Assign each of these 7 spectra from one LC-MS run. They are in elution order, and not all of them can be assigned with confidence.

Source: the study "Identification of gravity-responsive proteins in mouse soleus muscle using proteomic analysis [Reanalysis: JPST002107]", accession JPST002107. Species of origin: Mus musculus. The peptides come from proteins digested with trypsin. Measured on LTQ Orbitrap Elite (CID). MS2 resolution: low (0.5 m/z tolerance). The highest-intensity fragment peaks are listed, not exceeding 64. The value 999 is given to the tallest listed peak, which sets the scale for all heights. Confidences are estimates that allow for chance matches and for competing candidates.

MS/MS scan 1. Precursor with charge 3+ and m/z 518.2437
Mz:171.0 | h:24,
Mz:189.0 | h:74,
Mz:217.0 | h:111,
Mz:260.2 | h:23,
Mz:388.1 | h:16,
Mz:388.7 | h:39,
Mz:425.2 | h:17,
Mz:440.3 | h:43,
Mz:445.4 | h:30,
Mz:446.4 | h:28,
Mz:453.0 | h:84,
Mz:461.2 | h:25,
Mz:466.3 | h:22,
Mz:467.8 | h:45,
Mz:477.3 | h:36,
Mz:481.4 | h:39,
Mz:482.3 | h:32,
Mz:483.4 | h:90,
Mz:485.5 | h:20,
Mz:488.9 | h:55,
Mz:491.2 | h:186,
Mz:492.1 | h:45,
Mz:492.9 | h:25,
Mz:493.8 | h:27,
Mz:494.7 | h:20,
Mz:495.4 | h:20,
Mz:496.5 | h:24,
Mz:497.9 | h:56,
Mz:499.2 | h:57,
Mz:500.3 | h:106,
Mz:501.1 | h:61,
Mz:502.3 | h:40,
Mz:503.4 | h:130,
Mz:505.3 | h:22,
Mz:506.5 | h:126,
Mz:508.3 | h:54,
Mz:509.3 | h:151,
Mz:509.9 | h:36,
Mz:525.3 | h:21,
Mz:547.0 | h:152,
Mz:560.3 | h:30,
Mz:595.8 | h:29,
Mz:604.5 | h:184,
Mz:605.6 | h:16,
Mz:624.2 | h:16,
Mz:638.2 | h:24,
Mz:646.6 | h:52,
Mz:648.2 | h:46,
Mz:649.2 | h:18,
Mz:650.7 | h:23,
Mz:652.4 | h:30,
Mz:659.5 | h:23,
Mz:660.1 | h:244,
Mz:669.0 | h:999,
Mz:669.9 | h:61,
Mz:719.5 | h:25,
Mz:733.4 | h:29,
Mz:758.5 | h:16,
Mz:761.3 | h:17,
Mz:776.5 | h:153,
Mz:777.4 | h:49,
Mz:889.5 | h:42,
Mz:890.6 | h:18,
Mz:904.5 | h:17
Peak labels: -
Peptide call: none found
Precursor neutral mass: 1551.709 Da

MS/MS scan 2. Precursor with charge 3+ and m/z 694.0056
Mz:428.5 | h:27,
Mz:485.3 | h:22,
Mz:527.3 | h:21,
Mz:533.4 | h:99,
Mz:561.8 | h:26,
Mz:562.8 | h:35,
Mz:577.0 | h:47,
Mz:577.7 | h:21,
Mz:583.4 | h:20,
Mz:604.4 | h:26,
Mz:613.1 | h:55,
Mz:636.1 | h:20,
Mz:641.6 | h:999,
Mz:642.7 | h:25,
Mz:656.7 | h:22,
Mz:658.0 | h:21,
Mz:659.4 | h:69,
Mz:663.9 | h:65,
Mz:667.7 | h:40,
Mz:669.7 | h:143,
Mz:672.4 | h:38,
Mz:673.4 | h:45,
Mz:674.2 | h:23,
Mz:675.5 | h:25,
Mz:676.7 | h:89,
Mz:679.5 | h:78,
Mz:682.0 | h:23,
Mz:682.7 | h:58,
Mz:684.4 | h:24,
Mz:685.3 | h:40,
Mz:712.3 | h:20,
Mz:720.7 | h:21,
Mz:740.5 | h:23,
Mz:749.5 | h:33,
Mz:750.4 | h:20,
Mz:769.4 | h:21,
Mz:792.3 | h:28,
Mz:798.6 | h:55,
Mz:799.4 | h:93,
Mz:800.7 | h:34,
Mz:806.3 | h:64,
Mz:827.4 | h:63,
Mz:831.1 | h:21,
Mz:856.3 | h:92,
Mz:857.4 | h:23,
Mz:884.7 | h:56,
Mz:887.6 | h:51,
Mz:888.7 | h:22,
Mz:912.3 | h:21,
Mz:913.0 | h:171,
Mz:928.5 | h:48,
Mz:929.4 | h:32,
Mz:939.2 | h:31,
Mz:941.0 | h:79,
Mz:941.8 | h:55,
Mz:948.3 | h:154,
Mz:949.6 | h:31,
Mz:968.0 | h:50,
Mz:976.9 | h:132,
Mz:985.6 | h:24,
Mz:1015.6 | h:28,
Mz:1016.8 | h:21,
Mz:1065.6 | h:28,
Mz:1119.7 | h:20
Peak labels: -
Peptide call: not identified
Precursor neutral mass: 2078.995 Da

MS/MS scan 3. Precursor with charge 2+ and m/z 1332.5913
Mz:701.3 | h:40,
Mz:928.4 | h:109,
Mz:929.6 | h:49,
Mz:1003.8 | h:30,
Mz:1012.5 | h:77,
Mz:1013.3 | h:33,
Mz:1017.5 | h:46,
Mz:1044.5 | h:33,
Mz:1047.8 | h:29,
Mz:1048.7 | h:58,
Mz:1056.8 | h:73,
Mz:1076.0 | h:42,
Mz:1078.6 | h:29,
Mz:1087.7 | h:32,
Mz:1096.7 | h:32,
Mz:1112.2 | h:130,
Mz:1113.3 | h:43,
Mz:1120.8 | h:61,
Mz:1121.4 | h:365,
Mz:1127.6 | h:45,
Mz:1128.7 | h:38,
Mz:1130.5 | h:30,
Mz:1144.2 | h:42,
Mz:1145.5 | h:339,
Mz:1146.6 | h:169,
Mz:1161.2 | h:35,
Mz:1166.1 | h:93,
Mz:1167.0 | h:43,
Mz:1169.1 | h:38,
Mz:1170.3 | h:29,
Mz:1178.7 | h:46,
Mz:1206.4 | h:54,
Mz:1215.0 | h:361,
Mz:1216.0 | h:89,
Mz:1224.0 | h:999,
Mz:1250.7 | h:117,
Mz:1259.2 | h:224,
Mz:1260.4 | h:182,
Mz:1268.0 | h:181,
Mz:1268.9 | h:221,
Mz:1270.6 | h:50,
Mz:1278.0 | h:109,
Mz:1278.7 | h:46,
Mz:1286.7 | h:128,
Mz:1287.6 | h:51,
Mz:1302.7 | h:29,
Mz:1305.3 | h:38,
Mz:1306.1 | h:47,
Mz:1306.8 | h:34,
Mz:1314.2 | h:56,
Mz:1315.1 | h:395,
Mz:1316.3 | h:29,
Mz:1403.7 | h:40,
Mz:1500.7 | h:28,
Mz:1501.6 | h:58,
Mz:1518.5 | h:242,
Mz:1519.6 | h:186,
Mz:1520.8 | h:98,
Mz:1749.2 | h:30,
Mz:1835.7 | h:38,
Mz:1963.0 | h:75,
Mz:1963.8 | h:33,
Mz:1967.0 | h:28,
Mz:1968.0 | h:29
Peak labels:
y7+	701.3
y19-H2O++	1112.2
y19++	1121.4
b9+	1144.2
y10+	1145.5
y10+ 13C	1146.6
b19++	1166.1
b20++	1224.0
b21++	1259.2
b12-H2O+	1500.7
b12+	1518.5
Peptide call: C(cam)FDKFC(cam)ANTC(cam)VDC(cam)RKPISADAK at M+1 (confidence 35%) or C(cam)FDKFC(cam)ANTC(cam)VDC(cam)R(cit)KPISADAK (confidence 25%) or C(cam)FDKFC(cam)AN(deam)TC(cam)VDC(cam)RKPISADAK (confidence 15%)
Precursor neutral mass: 2663.168 Da (M+1 peak)

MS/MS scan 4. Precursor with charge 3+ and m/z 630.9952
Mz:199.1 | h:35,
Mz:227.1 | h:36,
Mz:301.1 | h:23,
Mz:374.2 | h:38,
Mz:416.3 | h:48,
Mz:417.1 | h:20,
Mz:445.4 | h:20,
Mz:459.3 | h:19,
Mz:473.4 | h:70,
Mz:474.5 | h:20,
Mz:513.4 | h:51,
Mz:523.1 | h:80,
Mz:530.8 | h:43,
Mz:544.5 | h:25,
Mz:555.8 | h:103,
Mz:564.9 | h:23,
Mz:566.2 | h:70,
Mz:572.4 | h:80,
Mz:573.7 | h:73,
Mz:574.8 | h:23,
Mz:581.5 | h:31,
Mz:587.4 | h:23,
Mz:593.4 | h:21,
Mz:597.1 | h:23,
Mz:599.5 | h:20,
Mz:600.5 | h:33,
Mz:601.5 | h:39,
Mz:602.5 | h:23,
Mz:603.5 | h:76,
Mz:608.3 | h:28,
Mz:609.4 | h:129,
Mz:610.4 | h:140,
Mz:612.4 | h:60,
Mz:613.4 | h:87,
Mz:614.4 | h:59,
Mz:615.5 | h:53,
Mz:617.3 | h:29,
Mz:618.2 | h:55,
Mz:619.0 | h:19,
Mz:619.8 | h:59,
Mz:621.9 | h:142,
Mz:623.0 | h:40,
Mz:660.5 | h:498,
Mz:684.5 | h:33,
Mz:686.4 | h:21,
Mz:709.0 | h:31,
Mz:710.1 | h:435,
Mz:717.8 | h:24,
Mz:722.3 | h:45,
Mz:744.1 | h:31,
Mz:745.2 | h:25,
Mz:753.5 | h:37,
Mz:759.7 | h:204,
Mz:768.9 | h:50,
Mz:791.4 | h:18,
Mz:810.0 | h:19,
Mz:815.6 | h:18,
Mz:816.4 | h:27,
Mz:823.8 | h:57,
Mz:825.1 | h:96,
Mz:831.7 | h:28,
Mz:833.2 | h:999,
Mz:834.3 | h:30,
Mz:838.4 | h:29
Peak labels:
y4+	416.3
y5+	473.4
b7+	759.7
y16++	831.7
y8+	833.2
y8+ 13C	834.3
Peptide call: DLNMVVSAARISC(cam)GGAIR at M+1 (confidence 95%)
Chemical formula: C77H136N26O25S2 | Backbone bonds with an ion: 5 of 17 | From protein: Titin (Ttn, A2ASS6) | Precursor neutral mass: 1889.964 Da (M+1 peak)

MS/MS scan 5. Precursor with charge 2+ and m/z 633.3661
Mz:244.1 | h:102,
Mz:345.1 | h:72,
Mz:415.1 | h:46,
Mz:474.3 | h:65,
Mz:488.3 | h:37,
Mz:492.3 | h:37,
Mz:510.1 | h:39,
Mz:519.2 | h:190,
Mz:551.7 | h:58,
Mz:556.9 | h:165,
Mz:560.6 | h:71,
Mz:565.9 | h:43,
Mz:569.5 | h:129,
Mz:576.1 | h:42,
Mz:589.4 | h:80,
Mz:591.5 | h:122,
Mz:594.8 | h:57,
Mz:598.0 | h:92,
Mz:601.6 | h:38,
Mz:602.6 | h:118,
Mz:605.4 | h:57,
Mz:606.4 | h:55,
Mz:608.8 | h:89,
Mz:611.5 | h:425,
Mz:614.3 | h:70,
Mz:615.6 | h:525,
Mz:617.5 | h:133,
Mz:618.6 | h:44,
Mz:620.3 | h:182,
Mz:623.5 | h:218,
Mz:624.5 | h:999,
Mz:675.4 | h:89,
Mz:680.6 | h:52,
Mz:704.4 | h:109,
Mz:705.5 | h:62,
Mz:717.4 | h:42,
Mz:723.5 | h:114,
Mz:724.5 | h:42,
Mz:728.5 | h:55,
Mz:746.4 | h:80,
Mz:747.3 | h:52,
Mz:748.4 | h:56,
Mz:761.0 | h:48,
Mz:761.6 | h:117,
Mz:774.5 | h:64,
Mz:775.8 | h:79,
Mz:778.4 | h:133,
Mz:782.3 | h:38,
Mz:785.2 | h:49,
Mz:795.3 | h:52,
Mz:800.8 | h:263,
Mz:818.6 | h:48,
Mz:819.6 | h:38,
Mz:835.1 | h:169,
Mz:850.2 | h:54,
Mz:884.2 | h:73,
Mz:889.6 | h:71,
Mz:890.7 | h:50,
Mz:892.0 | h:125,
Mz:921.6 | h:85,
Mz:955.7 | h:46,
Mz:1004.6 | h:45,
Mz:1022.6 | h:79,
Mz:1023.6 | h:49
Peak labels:
y2+	244.1
y3+	345.1
y4-H2O+	474.3
y4+	492.3
y8++	519.2
y9++	569.5
y5+	591.5
y10++	598.0
prec-H2O++	624.5
b6+	675.4
y6+	704.4
y6+ 13C	705.5
b7+	774.5
y7+	889.6
y7+ 13C	890.7
b8+	921.6
b9-H2O+	1004.6
b9+	1022.6
b9+ 13C	1023.6
Peptide call: AGTFK(cam)LVFTPK (confidence 70%)
Precursor neutral mass: 1264.718 Da

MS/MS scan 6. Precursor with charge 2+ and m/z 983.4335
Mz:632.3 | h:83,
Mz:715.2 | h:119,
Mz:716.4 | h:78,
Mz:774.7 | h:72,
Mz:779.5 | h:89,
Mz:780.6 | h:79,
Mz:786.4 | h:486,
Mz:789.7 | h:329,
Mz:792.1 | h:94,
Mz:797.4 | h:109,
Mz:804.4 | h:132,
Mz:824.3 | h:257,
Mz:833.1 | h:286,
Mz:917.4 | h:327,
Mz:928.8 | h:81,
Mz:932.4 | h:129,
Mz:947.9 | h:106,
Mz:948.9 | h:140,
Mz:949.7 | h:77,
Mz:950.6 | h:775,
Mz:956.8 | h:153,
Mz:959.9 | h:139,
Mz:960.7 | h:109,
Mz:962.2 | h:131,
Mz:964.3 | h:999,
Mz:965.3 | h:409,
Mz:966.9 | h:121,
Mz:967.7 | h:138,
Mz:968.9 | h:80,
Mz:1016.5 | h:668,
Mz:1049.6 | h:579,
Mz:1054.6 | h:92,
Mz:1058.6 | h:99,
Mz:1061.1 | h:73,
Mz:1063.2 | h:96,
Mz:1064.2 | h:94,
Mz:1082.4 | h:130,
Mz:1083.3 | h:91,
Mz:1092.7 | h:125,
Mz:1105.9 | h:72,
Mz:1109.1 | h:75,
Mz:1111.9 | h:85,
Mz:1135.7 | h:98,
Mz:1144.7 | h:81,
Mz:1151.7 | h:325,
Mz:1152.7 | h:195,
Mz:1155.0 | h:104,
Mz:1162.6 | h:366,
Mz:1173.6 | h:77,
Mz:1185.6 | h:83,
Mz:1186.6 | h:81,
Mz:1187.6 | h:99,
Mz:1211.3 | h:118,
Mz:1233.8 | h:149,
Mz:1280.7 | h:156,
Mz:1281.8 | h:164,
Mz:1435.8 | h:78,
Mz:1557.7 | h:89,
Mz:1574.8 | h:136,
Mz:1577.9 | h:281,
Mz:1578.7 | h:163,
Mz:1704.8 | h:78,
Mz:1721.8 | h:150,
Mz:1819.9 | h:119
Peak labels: -
Peptide call: not identified
Precursor neutral mass: 1964.852 Da

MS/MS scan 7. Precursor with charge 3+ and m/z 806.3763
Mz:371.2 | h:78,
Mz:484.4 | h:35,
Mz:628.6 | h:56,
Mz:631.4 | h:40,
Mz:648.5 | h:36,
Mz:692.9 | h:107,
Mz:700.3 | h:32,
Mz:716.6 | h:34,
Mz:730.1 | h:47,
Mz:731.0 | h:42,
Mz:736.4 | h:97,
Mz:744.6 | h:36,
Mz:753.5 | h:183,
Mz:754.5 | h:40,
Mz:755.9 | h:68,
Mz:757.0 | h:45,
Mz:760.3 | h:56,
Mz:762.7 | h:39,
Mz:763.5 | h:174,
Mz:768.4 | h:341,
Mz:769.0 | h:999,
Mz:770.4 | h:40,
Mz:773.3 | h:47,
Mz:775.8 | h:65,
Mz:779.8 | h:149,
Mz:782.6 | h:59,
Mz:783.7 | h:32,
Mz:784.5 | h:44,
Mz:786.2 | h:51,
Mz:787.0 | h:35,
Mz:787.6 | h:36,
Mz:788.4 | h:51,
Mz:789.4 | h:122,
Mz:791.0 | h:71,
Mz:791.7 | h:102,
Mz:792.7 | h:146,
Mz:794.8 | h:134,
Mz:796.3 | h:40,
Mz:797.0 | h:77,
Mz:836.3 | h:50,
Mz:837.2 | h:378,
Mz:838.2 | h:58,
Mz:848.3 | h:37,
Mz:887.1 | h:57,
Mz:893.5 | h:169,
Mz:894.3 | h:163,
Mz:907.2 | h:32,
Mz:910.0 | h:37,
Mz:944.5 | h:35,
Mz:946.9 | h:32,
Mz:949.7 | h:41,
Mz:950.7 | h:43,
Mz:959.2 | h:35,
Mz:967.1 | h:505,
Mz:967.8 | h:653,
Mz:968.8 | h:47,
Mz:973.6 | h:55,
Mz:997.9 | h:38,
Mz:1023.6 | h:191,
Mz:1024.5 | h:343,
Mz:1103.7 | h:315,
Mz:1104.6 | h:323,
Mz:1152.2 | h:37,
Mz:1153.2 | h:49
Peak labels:
b3+	371.2
b4+	484.4
y6+	648.5
y18+++	736.4
b6+	744.6
y19+++	768.4
b12++	791.0
y8+	836.3
y14++	837.2
y15++	893.5
y16++	967.1
y17++	1023.6
y18++	1103.7
y19++	1152.2
Peptide call: LPC(cam)IFIC(cam)ENNRYGMGTSVER at M+1 (confidence 75%) or LPC(cam)IFIC(cam)ENN(deam)RYGMGTSVER (confidence 10%)
From protein: Pyruvate dehydrogenase E1 component subunit alpha, somatic form, mitochondrial (Pdha1, P35486) | Precursor neutral mass: 2416.107 Da (M+1 peak)